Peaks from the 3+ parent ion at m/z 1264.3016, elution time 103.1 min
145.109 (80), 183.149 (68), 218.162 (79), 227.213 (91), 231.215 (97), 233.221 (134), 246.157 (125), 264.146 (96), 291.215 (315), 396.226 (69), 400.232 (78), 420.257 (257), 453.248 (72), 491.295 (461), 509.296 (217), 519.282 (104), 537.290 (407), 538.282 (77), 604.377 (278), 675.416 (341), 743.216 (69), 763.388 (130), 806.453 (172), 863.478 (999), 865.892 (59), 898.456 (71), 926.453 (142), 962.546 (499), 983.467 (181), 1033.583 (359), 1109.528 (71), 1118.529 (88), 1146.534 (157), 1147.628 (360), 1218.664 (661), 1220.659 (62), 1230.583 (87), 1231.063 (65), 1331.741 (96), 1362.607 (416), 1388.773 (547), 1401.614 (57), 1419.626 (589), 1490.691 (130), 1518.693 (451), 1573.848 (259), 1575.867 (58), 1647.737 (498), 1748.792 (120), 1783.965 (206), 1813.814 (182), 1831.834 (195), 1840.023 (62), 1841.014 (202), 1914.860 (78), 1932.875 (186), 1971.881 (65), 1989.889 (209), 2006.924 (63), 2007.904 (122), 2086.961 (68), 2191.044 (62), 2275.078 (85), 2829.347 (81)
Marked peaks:
- cleaved tag, 145.109
- a1, 218.162
- b1, 246.157
- y1, 291.215
- PLGQ internal, 396.226
- b3, 400.232
- y2, 420.257
- PLGQG internal, 453.248
- y3, 491.295
- a4, 509.296
- b4-H2O, 519.282
- b4, 537.290
- y4, 604.377
- y5, 675.416
- b6, 763.388
- y6, 806.453
- y7, 863.478
- b15-H2O++, 865.892
- a7, 898.456
- b7, 926.453
- y8, 962.546
- b8, 983.467
- y9, 1033.583
- b20++, 1109.528
- b9, 1146.534
- y10, 1147.628
- y11, 1218.664
- b23++, 1230.583
- y12, 1331.741
- b11, 1362.607
- y13, 1388.773
- b12-H2O, 1401.614
- b12, 1419.626
- b13, 1518.693
- y15, 1573.848
- b14, 1647.737
- b15, 1748.792
- b16-H2O, 1831.834
- y18, 1841.014
- b17-H2O, 1932.875
- b18-H2O, 1989.889
- b18, 2007.904
- b19-H2O, 2086.961
- b21, 2275.078
- b27, 2829.347
Interpretation: (+144.10)-TPGHPEYGYTDGVETTTGPLGQGIANAVGMALAEK(+144.10) (prob. 99%)
PTMs: an iTRAQ 4-plex tag on the N-terminus and an iTRAQ 4-plex tag on K35
Elemental formula: C160[13C]6H260N42[15N]2O55S
Intensity explained: 86%
Cleavages seen: 29 of 34
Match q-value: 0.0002
Residues the ladder does not order: P2-G3, P5-E6, T10-D11, P19-L20

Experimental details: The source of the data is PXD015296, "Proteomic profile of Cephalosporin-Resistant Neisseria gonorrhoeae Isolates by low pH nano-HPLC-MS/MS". The origin of the sample is Neisseria gonorrhoeae. Experimental condition: material: cells; medium: GC agar; time: 20 h growth; extract: whole-cell lysate, tryptic peptides; itraq channels: reference strain ATCC 49226 (114) and three cephalosporin-resistant clinical isolates (115, 116, 117). The protease here was trypsin. The data come from Q Exactive.